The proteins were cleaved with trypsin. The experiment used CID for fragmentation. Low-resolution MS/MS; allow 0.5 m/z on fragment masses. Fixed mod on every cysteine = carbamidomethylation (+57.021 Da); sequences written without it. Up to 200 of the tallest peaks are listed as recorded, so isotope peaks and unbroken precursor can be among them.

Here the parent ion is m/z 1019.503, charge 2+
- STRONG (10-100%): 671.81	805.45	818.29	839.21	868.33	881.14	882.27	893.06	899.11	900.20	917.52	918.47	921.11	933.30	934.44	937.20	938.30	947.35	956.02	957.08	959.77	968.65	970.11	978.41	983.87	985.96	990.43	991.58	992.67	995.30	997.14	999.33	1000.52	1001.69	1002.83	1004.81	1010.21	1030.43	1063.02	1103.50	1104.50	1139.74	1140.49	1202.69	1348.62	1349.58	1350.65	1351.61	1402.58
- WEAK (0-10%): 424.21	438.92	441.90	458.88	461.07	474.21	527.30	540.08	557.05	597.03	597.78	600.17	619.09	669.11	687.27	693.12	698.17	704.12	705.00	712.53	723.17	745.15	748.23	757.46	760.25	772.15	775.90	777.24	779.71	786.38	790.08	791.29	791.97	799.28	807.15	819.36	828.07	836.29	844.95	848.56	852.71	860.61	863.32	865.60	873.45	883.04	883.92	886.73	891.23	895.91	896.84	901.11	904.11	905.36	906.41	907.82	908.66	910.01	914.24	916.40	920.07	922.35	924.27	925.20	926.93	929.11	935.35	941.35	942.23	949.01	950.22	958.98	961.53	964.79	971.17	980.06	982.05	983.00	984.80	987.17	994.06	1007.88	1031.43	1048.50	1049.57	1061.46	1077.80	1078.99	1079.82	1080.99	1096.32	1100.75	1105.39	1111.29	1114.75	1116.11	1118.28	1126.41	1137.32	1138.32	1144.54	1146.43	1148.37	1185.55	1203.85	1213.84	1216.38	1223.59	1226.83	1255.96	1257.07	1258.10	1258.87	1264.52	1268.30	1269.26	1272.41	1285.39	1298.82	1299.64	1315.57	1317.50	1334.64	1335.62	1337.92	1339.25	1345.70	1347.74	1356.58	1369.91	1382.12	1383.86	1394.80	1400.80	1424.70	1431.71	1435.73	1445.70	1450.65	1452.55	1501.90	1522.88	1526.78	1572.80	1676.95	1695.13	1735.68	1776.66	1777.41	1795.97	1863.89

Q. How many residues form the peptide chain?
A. It has 19 residues.

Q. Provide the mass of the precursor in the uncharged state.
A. A neutral mass of 2036.991 Da follows from (m/z − 1.00728) × 2.

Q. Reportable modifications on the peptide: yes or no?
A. No, nothing to report.

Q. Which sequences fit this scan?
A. TYNSAADLVLGQTTEETPK (confident)

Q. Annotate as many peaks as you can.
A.
474.21 y4
687.27 y6-NH3
723.17 b7
805.45 y7
818.29 b8-H2O
836.29 b8
916.40 y8-NH3
917.52 b9-H2O
918.47 b9-H2O iso1
933.30 y8
990.43 y9
991.58 y9 iso1
1030.43 b10-H2O
1048.50 b10
1103.50 y10
1104.50 y10 iso1
1202.69 y11
1203.85 y11 iso1
1315.57 y12
1334.64 b13
1335.62 b13 iso1
1435.73 b14
1501.90 y14
1572.80 y15